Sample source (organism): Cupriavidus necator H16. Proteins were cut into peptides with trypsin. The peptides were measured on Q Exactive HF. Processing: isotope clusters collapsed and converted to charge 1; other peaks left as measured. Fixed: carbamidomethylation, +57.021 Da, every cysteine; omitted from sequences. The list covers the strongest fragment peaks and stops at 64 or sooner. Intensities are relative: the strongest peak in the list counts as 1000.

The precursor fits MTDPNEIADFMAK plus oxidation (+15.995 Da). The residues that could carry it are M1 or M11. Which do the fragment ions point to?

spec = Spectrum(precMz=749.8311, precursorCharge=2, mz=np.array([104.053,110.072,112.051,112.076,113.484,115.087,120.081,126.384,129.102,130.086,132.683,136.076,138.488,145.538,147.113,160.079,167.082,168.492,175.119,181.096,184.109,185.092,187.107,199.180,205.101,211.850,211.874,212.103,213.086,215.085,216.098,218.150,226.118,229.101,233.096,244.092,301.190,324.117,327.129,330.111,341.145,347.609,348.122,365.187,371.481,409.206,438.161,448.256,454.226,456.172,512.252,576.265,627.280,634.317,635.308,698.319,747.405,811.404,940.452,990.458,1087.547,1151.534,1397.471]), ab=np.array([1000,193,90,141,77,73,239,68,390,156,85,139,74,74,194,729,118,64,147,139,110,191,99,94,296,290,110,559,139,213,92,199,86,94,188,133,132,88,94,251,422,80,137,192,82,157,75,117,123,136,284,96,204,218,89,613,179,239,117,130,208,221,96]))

M11 fits y4 at 512.252, y6 at 698.319 and y7 at 811.404; the alternative, M1, fails to. Site: M11. Peptide: MTDPNEIADFM(ox)AK.

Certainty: almost certain, 99%
Identified fragments: 104.053 -> M immonium; 120.081 -> F immonium; 129.102 -> y1-H2O; 130.086 -> y1-NH3; 147.113 -> y1; 184.109 -> int. PN-CO; 185.092 -> int. DP-CO; 205.101 -> a2; 212.103 -> int. PN; 213.086 -> int. DP; 215.085 -> b2-H2O; 216.098 -> int. NE-CO; 218.150 -> y2; 233.096 -> b2; 244.092 -> int. NE; 327.129 -> int. DPN; 330.111 -> b3-H2O; 341.145 -> y6-NH3++; 348.122 -> b3; 365.187 -> y3; 448.256 -> y4-CH4SO; 456.172 -> int. DPNE; 512.252 -> y4; 576.265 -> y10++; 627.280 -> y5; 634.317 -> y6-CH4SO; 698.319 -> y6; 747.405 -> y7-CH4SO; 811.404 -> y7; 940.452 -> y8; 1087.547 -> y10-CH4SO; 1151.534 -> y10